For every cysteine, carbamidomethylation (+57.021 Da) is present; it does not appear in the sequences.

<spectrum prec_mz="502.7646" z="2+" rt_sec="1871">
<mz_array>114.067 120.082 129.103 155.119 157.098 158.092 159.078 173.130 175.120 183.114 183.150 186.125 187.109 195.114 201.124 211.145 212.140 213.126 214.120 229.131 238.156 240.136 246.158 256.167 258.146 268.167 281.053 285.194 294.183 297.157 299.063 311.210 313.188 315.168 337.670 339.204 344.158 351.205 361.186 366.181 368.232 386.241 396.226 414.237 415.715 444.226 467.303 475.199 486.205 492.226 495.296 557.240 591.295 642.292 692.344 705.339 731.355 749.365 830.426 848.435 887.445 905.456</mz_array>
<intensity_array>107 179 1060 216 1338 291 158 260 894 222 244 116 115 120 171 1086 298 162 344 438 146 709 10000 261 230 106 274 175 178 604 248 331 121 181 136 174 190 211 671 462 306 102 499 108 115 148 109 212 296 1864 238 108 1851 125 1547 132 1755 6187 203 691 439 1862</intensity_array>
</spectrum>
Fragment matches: 175.12 is y1 +R | 246.16 is y2 +A | 361.19 is y3 +D | 492.23 is y4 +M | 591.30 is y5 +V | 692.34 is y6 +T | 749.37 is y7 +G | 848.44 is y8 +V | 905.46 is y9 +G | 157.10 is b2 +VG | 256.17 is b3 +V | 313.19 is b4 +G | 414.24 is b5 +T | 158.09 is y1-NH3 | 229.13 is y2-NH3 | 344.16 is y3-NH3 | 475.20 is y4-NH3 | 337.67 is y6-H2O^2 | 731.36 is y7-H2O | 366.18 is y7-H2O^2 | 830.43 is y8-H2O | 415.72 is y8-H2O^2 | 887.45 is y9-H2O | 444.23 is y9-H2O^2 | 238.16 is b3-H2O | 396.23 is b5-H2O | 495.30 is b6-H2O | 129.10 is a2 | 285.19 is a4 | 386.24 is a5 | 159.08 is GT internal | 173.13 is TV-CO internal | 183.11 is TV-H2O internal | 201.12 is TV internal | 214.12 is GVG internal | 240.14 is VGT-H2O internal | 258.15 is VGT internal | 315.17 is GVGT internal
Sequence: VGVGTVMDAR (99%)
Molecular formula: C41H73N13O14S | Precursor error: +2.6 ppm | Share of listed intensity explained: 86% | Measured neutral mass: 1003.515 Da | Residues the ladder does not order: none

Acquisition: Taxonomy: Homo sapiens. The method of fragmentation was HCD.